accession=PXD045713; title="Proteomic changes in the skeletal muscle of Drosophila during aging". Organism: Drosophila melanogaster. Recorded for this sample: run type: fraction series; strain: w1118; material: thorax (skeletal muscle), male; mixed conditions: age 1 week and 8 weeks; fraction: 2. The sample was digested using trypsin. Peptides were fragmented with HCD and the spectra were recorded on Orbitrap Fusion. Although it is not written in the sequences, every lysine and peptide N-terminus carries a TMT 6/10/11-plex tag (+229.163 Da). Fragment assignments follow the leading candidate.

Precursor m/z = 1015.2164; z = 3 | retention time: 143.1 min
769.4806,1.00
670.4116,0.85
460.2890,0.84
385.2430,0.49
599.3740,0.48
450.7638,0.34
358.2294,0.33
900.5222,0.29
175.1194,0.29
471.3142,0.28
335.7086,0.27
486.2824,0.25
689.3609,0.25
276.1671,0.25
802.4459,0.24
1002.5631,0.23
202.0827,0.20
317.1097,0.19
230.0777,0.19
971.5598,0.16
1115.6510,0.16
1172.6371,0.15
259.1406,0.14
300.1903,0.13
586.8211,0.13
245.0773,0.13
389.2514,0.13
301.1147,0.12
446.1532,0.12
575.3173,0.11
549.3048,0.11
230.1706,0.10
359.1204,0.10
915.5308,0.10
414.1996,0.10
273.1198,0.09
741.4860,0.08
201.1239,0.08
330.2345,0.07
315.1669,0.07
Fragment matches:
175.1194  y1 +R
276.1671  y2 +T
389.2514  y3 +I
460.2890  y4 +A
575.3173  y5 +D
689.3609  y6 +N
802.4459  y7 +L
915.5308  y8 +L
1002.5631  y9 +S
1115.6510  y10 +L
358.2294  b1 +Q
471.3142  b2 +L
599.3740  b3 +Q
670.4116  b4 +A
769.4806  b5 +V
900.5222  b6 +M
971.5598  b7 +A
1172.6371  b10 +SGG
259.1406  y2-NH3
330.2345  a1
741.4860  a5
201.1239  internal-LS
202.0827  internal-SN
230.0777  internal-ND
245.0773  internal-DE
273.1198  internal-ASGG
301.1147  internal-NDA
315.1669  internal-SGGL
317.1097  internal-SND
359.1204  internal-NDE
414.1996  internal-LNDA
446.1532  internal-SNDE
230.1706  intact tag
Best hit: QLQAVMASGGLVSNDEVLSLLNDAITR
Posterior probability: 0.99
Mods: only the fixed ones | Precursor mass error: +1.7 ppm | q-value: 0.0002 | Organism: Drosophila melanogaster | Stretches of unproven order: S8-G10, L11-V17